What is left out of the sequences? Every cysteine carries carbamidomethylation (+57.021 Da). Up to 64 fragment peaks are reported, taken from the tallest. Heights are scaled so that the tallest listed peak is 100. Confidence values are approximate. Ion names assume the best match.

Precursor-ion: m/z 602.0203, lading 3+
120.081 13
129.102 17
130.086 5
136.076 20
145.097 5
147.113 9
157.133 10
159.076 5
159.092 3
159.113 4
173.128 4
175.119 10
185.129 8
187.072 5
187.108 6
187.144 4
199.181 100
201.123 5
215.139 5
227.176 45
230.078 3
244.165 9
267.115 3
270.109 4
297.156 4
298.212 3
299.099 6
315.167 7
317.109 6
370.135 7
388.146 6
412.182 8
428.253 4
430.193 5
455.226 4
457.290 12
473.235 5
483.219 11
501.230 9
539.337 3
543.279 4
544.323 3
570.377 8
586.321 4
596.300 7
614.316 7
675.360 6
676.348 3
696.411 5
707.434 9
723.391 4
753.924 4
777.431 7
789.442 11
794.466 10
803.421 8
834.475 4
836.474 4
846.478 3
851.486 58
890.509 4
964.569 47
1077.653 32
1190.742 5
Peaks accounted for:
* 129.102 = y1-H2O
* 130.086 = y1-NH3
* 147.113 = y1
* 157.133 = int LA-CO
* 159.076 = int AD-CO
* 173.128 = int SI-CO
* 185.129 = int LA
* 187.072 = int AD
* 199.181 = a2
* 201.123 = int SI
* 227.176 = b2
* 230.078 = int DGG
* 244.165 = y2
* 298.212 = b3
* 315.167 = int GGSI
* 317.109 = int DGGS
* 457.290 = y4
* 539.337 = y10(2+)
* 570.377 = y5
* 586.321 = a7
* 596.300 = b7-H2O
* 614.316 = b7
* 696.411 = y14(2+)
* 707.434 = y6
* 753.924 = y15(2+)
* 777.431 = y7-NH3
* 789.442 = y16(2+)
* 794.466 = y7
* 851.486 = y8
* 964.569 = y9
* 1077.653 = y10
* 1190.742 = y11
Interpretation: ILADGGSIIIGSHLGRPK 99%
Molecular formula: C80H138N24O23; Precursor error: +1.3 ppm; Measured neutral mass: 1803.039 Da; Order not shown by the fragments: G5-S7, G15-R16

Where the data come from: The enzyme used for digestion was trypsin. These are HCD spectra acquired on Q Exactive HF.